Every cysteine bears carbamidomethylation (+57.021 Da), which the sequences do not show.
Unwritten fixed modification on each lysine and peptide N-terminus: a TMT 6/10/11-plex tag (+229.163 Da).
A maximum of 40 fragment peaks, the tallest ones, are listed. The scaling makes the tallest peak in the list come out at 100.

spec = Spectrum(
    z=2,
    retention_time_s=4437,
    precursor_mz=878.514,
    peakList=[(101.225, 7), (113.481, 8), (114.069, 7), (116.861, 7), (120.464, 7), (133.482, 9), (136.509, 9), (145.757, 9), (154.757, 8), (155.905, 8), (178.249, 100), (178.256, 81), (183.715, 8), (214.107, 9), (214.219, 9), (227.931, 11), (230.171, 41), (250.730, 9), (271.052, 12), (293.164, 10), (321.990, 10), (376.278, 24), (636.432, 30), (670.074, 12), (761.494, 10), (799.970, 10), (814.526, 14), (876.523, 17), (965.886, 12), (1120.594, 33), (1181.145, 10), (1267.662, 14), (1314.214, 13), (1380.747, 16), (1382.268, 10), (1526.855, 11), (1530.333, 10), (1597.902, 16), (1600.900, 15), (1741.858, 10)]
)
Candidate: SSKDEDFLK (prob. 98%)
Mods: only the fixed ones | Molecular formula: C70[13C]12H133N14[15N]3O24 | Cleavages seen: 5 of 8 | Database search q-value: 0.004 | Protein match: Cobyrinic acid ac-diamide synthase (Dhaf_2799, B8FXA4)
Annotation: 230.171 [intact tag]; 376.278 [y1]; 636.432 [y3]; 761.494 [b3]; 876.523 [b4]; 1120.594 [b6]; 1267.662 [b7]; 1380.747 [b8]

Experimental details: Sample organism: Desulfitobacterium hafniense DCB-2. The sample: strain: DCB-2; material: cells; extract: OFF-Gel peptide fraction; fraction: 03. The protein sample was treated with trypsin for digestion. Instrument: Orbitrap Fusion Lumos (fragmentation by HCD).